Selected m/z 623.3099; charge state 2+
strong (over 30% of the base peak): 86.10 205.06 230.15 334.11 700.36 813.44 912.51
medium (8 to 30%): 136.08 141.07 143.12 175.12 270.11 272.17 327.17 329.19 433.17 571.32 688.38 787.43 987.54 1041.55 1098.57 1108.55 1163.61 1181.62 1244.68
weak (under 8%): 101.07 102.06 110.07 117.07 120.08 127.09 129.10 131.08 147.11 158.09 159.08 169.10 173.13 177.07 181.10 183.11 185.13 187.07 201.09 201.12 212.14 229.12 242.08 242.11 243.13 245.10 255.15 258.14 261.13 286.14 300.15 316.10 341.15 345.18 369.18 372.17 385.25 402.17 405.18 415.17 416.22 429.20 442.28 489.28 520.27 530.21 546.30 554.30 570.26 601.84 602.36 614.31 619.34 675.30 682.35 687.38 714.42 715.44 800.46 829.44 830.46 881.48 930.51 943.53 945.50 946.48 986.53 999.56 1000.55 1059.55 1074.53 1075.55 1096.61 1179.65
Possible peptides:
* M(+15.99)GEVLEE(+57.02)IPR (confidence 0.75)
* none of these (confidence 0.25)
Precursor neutral mass: 1244.605 Da
Assignments:
86.10 → Imm-L/I
102.06 → Imm-E
141.07 → b2-CH4SO
158.09 → y1-NH3
159.08 → int GE-CO
175.12 → y1
177.07 → a2
187.07 → int GE
201.12 → int EV-CO
205.06 → b2
229.12 → int EV
243.13 → int LE
255.15 → y2-NH3
270.11 → b3-CH4SO
272.17 → y2
286.14 → int GEV
300.15 → int E(+57.02)I
316.10 → b3-H2O
334.11 → b3
369.18 → b4-CH4SO
385.25 → y3
405.18 → a4
415.17 → b4-H2O
429.20 → int LEE(+57.02)
433.17 → b4
554.30 → y4-NH3
571.32 → y4
614.31 → prec-H2O(2+)
675.30 → b6
682.35 → y5-H2O
700.36 → y5
813.44 → y6
912.51 → y7
1041.55 → y8
1098.57 → y9

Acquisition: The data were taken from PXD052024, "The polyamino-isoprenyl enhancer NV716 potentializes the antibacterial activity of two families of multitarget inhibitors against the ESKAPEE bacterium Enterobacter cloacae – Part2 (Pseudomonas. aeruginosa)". The sample was sourced from Pseudomonas aeruginosa BWHPSA046. Conditions of this sample: strain: PAO1; material: total cell lysate; extract: streptavidin enrichment of desthiobiotin-clicked proteins. Proteins were proteolysed with trypsin. Instrument of acquisition: Q Exactive Plus. These are deconvoluted peaks, so an ion of higher charge, the precursor included, can appear at its 1+ m/z.